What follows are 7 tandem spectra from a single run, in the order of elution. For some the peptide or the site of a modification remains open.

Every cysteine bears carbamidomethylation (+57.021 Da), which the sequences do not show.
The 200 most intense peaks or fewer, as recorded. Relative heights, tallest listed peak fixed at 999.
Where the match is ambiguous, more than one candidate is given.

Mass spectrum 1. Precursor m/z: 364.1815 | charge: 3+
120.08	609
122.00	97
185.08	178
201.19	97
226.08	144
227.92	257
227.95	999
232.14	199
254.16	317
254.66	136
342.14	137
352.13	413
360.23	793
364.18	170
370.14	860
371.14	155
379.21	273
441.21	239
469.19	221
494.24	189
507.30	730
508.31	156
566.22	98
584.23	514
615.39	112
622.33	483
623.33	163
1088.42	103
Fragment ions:
y3	360.23
y4	507.30
y4(2+)	254.16
y5	622.33
b4	370.14
b5	469.19
b6	584.23
b2-18	226.08
b4-18	352.13
b6-18	566.22
a4	342.14
precursor(3+)	364.18
immonium F	120.08
y4(2+) iso1	254.66
b4 iso1	371.14
y4 iso1	508.31
y5 iso1	623.33
Sequence: QDGS[Dehydrated]VDFGRK
Posterior probability: 0.45
Competing matches: QD[Dehydrated]GSVDFGRK (0.40); none of these (0.15)
The fragments leave the site open.

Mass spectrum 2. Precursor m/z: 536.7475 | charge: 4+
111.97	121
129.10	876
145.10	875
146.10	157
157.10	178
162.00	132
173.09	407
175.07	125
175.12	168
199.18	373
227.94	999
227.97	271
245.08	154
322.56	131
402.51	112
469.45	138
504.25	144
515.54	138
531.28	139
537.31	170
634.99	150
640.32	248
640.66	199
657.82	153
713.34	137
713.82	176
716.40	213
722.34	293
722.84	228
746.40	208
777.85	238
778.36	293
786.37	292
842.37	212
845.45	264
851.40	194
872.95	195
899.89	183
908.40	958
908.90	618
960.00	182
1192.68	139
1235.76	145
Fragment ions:
y1	175.12
y4	531.28
y6	716.40
y7	845.45
y10(2+)	657.82
y11(2+)	722.34
y12(2+)	786.37
y14(2+)	908.40
b2	173.09
y11-18(2+)	713.34
y11-17(2+)	713.82
y12-17(2+)	777.85
y13-17(2+)	842.37
y14-17(2+)	899.89
a2	145.10
internal-GV-28	129.10
internal-GV	157.10
internal-DE	245.08
a2 iso1	146.10
y11(2+) iso1	722.84
y12-17(2+) iso1	778.36
Sequence: TAGVDEQENW[Dioxidation]HEGKENIR
Posterior probability: 0.85
Competing matches: none of these (0.15)

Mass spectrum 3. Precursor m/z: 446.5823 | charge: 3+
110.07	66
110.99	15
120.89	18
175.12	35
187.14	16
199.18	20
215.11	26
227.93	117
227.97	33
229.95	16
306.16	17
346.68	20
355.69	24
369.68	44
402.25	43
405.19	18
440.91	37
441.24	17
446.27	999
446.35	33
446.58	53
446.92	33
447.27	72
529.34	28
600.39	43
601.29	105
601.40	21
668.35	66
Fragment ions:
y1	175.12
y4	529.34
y5	600.39
b5	601.29
b6(2+)	369.68
b7(2+)	405.19
precursor-17(3+)	440.91
precursor(3+)	446.58
immonium H	110.07
precursor-17(3+) iso1	441.24
precursor(3+) iso1	446.92
Sequence: RLESN[Deamidated]HAQLLR
Posterior probability: 0.75
Competing matches: none of these (0.25)

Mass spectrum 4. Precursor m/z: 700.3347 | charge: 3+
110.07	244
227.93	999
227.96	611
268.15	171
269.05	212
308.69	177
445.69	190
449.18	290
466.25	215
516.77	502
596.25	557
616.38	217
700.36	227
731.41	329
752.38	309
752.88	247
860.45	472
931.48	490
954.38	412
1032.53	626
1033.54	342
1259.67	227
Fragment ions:
y5	616.38
y5(2+)	308.69
y6	731.41
y7	860.45
y8	931.48
y8(2+)	466.25
y9	1032.53
y9(2+)	516.77
y12	1259.67
y14(2+)	752.38
b5	596.25
b8(2+)	449.18
b9	954.38
immonium H	110.07
y14(2+) iso1	752.88
y9 iso1	1033.54
Sequence: HQDQSPM[Oxidation]GGLTAEDIEKAR
Posterior probability: 0.95

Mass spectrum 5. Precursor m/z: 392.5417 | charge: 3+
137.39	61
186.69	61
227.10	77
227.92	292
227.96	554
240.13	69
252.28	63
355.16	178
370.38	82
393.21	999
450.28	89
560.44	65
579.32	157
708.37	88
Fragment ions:
y3	450.28
y4	579.32
y5	708.37
b2	227.10
b3	355.16
Sequence: PEQLEEFRK
Posterior probability: 0.99

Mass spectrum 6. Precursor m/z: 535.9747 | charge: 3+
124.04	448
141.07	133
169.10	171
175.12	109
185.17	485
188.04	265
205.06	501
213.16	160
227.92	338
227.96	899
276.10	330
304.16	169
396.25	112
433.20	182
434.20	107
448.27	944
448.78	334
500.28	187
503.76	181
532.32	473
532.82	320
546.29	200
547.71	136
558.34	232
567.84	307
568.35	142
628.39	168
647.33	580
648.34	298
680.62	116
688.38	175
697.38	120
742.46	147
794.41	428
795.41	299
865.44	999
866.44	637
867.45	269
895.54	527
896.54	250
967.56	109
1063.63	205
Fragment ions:
y1	175.12
y4	500.28
y5	628.39
y8	895.54
y8(2+)	448.27
y10	1063.63
y10(2+)	532.32
y11(2+)	567.84
b2	213.16
y13-17(2+)	688.38
a2	185.17
y8(2+) iso1	448.78
y10(2+) iso1	532.82
y8 iso1	896.54
Sequence: VIEEAPAPGIKPEVR isolated at M+1
Posterior probability: 0.99

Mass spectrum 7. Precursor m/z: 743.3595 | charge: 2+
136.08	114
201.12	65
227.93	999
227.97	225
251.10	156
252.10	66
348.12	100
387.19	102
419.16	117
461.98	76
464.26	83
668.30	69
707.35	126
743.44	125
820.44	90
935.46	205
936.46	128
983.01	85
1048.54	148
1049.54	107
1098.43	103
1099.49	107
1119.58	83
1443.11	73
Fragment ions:
y4	464.26
y6	707.35
y7	820.44
y8	935.46
y9	1048.54
y10	1119.58
b3-18	348.12
b4-18	419.16
a2	251.10
internal-SAID	387.19
immonium Y	136.08
a2 iso1	252.10
y9 iso1	1049.54
Sequence: DYSAIDLNEFAAR isolated at M+1
Posterior probability: 0.99

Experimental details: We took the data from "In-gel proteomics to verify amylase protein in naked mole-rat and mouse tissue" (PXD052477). Species in the dataset: Mus musculus and Heterocephalus glaber. The study asks how naked mole-rat hearts handle glycogen under anoxia and whether amylase protein is present in naked mole-rat and mouse organs. Heart, liver and brain homogenates from both species were separated by SDS-PAGE, and bands in the expected amylase size ranges were excised and analysed by proteomics to verify amylase. Proteolysis: trypsin. Instrument: Orbitrap Exploris 480; fragmentation: HCD.